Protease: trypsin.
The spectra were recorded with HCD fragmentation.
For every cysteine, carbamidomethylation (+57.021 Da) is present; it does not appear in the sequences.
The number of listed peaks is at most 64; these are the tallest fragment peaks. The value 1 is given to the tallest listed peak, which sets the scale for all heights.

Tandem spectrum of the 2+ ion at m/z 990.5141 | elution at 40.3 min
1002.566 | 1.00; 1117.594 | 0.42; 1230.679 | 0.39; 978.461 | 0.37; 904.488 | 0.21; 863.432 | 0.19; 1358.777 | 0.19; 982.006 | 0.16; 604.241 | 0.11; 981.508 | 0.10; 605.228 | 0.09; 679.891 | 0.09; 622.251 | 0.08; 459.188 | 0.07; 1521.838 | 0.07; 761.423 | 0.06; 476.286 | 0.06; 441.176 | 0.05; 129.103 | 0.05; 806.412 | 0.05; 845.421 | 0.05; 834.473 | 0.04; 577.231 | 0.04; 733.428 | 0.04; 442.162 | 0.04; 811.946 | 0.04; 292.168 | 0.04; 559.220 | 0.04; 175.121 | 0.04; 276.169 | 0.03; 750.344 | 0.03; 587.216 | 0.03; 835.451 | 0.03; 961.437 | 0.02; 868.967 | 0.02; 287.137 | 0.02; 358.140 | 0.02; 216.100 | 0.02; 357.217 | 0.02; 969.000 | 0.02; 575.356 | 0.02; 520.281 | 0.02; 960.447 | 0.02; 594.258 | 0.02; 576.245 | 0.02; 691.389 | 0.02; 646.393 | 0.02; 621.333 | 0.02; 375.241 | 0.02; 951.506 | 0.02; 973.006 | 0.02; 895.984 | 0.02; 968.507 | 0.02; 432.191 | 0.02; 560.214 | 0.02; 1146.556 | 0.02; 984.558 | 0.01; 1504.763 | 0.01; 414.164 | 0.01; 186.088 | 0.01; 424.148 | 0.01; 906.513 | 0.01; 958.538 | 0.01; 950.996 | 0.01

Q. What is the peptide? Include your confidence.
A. GDANTYKLDPATSAVTVTR
Confidence in the match: 99%

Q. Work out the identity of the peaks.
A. 175.12: y1, 186.09: internal AN, 216.10: a3, 276.17: y2, 287.14: internal ANT, 292.17: internal YK, 357.22: internal KLD, 358.14: b4, 375.24: y3, 441.18: b5-H2O, 442.16: b5-NH3, 459.19: b5, 476.29: y4, 520.28: internal YKLD, 575.36: y5, 594.26: a6, 604.24: b6-H2O, 605.23: b6-NH3, 622.25: b6, 646.39: y6, 679.89: y13^2, 733.43: y7, 750.34: b7, 761.42: y14^2, 811.95: y15^2, 834.47: y8, 845.42: b8-H2O, 863.43: b8, 868.97: y16^2, 895.98: y17-NH3^2, 904.49: y17^2, 960.45: b9-H2O, 961.44: b9-NH3, 978.46: b9, 981.51: precursor-H2O^2, 982.01: precursor-NH3^2, 984.56: y10-H2O, 1002.57: y10, 1117.59: y11, 1146.56: b11, 1230.68: y12, 1358.78: y13, 1521.84: y14